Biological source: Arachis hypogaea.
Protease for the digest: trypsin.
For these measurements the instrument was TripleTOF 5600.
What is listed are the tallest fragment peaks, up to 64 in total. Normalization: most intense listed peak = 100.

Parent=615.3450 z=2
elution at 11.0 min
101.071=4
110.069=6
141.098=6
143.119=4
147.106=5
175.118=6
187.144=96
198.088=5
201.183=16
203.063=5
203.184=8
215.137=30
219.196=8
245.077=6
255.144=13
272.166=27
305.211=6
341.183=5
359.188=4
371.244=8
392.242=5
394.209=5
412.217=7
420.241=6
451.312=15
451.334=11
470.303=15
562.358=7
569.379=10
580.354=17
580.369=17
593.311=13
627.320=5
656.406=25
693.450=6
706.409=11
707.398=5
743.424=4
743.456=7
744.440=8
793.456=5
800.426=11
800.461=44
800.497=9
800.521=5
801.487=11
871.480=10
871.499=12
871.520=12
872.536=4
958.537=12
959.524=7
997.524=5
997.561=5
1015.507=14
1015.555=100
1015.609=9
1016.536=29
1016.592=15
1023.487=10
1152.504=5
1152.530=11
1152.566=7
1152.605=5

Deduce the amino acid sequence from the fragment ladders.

The neutral mass is 1228.675 Da for the 2+ precursor at m/z 615.3450.

y series (read from the C-terminus; start 19.018, water plus a proton):
y1 175.118: +156.100 = R
y3 371.244: +196.126 = maybe P + V; order not shown
y4 470.303: +99.059 = V
y5 569.379: +99.076 = V
y6 656.406: +87.027 = S
y7 743.456: +87.050 = S
y8 800.461: +57.005 = G
y9 871.499: +71.038 = A
y11 1015.555: +144.056 = maybe G + S; order not shown
Between the last y ion and the whole peptide (MH+): 214.13 = maybe L/I + T; order not shown

Here is the b series, read from the N-terminus and starting from a proton (1.007):
b2 215.137: +214.130 = maybe L/I + T; order not shown
b3 272.166: +57.029 = G
b4 359.188: +87.022 = S

Combined: (214.130 Da)GSAGSSVV(196.126 Da)R. These steps give only the mass of each gap.

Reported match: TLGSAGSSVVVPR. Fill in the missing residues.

- TL: calculated 214.132, observed 214.130
- VP: calculated 196.121, observed 196.126
Its calculated mass is 1228.678 Da, and the precursor gives 1228.675.

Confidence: 99%
Ions assigned: y1 at 175.118, a2 at 187.144, b2 at 215.137, y2-NH3 at 255.144, b3 at 272.166, b4-H2O at 341.183, b4 at 359.188, y3 at 371.244, b5-H2O at 412.217, y4 at 470.303, y5 at 569.379, y6 at 656.406, y7 at 743.456, y8 at 800.461, y9 at 871.499, b11 at 958.537, y11-H2O at 997.561, y11 at 1015.555